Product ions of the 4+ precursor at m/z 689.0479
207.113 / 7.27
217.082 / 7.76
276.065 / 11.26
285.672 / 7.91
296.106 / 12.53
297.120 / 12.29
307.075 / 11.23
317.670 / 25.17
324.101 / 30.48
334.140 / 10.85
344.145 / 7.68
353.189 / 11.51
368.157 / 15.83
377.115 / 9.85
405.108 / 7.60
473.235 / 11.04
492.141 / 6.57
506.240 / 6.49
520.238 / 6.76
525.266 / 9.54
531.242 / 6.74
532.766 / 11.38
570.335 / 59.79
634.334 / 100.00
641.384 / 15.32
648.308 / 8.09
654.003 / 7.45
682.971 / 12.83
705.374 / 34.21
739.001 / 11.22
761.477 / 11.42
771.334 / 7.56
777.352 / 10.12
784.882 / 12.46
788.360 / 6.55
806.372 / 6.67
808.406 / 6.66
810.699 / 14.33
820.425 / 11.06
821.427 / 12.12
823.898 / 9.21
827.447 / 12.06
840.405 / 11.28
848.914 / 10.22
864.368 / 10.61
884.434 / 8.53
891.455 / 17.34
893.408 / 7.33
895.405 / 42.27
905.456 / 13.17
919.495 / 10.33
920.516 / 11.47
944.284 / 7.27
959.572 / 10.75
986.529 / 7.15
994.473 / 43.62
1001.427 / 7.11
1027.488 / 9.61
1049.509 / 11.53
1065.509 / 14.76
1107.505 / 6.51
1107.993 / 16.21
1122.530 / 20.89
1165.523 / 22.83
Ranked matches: {"YC[+57.0215]TDC[+57.0215]DEIQFKEDGTWAPM[+15.9949]RSK": "good, 90%"}
Mods: carbamidomethylation on C2, carbamidomethylation on C5 and oxidation on M19
Molecular formula: C116H173N31O41S3
Theoretical neutral mass: 2752.1567 Da
Share of listed intensity explained: 45%
Backbone bonds with an ion: 10 of 21
Measured neutral mass: 2752.162 Da
Order not fixed by the main ion series: Y1-C2, T3-D4, D6-E7, F10-D13, G14-T15, P18-K22
What each peak is:
* 634.33 = y5
* 317.67 = y5^2+
* 705.37 = y6
* 353.19 = y6^2+
* 891.46 = y7
* 525.27 = y9^2+
* 784.88 = y13^2+
* 848.91 = y14^2+
* 905.46 = y15^2+
* 1027.49 = y17^2+
* 1107.51 = y18^2+
* 810.70 = y20^3+
* 324.10 = b2
* 944.28 = b7
* 570.34 = y5-CH4SO
* 285.67 = y5-CH4SO^2+
* 840.41 = y14-NH3^2+
* 296.11 = a2
* 377.12 = int C[+57.0215]TD
* 405.11 = int C[+57.0215]DE
* 492.14 = int TDC[+57.0215]D
* 520.24 = int FKED

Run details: The sample material stems from Homo sapiens. Sample conditions: strain: U2OS; treatment: untreated; time: 0 h; extract: His10-SUMO-2 conjugate purification (denaturing). Proteolysis: trypsin. Acquired with HCD fragmentation.